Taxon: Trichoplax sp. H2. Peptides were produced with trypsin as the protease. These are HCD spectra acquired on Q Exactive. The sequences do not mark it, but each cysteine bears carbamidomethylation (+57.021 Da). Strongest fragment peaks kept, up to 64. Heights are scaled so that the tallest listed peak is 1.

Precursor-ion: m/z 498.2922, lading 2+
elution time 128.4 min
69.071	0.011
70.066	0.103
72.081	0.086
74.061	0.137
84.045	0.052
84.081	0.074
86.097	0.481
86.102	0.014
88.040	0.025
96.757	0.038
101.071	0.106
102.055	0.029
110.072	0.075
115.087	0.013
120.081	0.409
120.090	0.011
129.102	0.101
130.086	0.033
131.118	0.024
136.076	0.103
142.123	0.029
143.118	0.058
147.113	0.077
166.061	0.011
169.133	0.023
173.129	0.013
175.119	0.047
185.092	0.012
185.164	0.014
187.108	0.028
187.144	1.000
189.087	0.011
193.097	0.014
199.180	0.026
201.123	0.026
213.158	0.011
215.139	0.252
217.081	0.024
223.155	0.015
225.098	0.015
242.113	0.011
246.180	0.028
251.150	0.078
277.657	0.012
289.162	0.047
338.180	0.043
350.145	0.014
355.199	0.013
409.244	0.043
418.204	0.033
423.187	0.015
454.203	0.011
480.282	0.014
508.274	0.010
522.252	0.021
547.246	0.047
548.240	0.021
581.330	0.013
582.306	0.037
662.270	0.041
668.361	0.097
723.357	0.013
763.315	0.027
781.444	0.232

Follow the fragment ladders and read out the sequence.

The precursor at m/z 498.2922, charge 2+, has a neutral mass of 994.570 Da.

Stepping through the y ions from the C-terminus, beginning from water plus a proton (19.018):
y1 147.113: +128.095 = K
y2 246.180: +99.067 = V
y3 409.244: +163.064 = Y
y4 480.282: +71.038 = A
y5 581.330: +101.048 = T
y6 668.361: +87.031 = S
y7 781.444: +113.083 = L/I
MH+ minus the last y ion: 214.13 = a gap that fits L/I + T (order open)

Result: <214.13>LSTAYVK, incomplete where a mass is shown. Leu and Ile weigh the same, so both are written L.

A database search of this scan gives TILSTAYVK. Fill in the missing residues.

TI weighs 214.132, for the gap of 214.13.
Peptide mass: 994.570 Da (calculated).

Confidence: 0.99
Identified fragments:
m/z 72.081: immonium V
m/z 74.061: a1
m/z 84.081: immonium K-NH3
m/z 86.097: immonium L/I
m/z 129.102: y1-H2O
m/z 130.086: y1-NH3
m/z 136.076: immonium Y
m/z 147.113: y1
m/z 173.129: int(LS-CO)
m/z 187.144: a2
m/z 189.087: int(ST)
m/z 201.123: int(LS)
m/z 215.139: b2
m/z 246.180: y2
m/z 409.244: y3
m/z 423.187: int(STAY)
m/z 480.282: y4
m/z 581.330: y5
m/z 668.361: y6
m/z 781.444: y7
Probably co-isolated: LHSPFFTDEENR/3 at m/z 497.90, with y1 175.119, b2 251.150, y2 289.162, b3 338.180, y3 418.204, y4 547.246, b5 582.306, y5 662.270, y6 763.315